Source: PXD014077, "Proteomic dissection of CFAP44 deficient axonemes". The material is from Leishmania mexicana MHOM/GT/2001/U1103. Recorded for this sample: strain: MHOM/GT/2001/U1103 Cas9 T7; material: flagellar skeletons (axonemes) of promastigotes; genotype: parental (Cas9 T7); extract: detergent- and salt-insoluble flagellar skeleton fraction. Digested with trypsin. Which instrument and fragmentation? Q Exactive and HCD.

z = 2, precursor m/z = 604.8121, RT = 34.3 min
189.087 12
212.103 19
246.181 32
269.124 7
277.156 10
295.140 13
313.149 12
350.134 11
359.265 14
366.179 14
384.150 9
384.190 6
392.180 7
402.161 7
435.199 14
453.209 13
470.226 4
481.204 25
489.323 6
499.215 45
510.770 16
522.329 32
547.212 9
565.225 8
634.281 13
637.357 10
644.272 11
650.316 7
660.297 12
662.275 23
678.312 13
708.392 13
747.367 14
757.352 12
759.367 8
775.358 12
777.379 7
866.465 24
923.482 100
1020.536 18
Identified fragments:
| m/z | ion |
|---|---|
| 246.181 | y2 |
| 359.265 | y3 |
| 522.329 | y4 |
| 637.357 | y5 |
| 708.392 | y6 |
| 866.465 | y8 |
| 923.482 | y9 |
| 1020.536 | y10 |
| 510.770 | y10^2+ |
| 189.087 | b2 |
| 212.103 | internal-PGG |
| 277.156 | internal-YL |
| 313.149 | internal-TPGG |
| 350.134 | internal-ADY |
| 384.190 | internal-PGGTA |
| 392.180 | internal-DYL |
| 499.215 | internal-PGGTAD |
First choice: STPGGTADYLVK
Est. probability: 0.99
Modified residues: none
Formula: C53H85N13O19
Monoisotopic mass: 1207.6085 Da
Error: +1.0 ppm
Explained intensity: 59%
Cleavages seen: 8 of 11
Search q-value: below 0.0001
From protein: Dynein heavy chain (LMXM_14_1060, E9APV2)
Species: Leishmania mexicana
Neutral mass: 1207.610 Da
Stretches of unproven order: S1-T2, G5-T6, V11-K12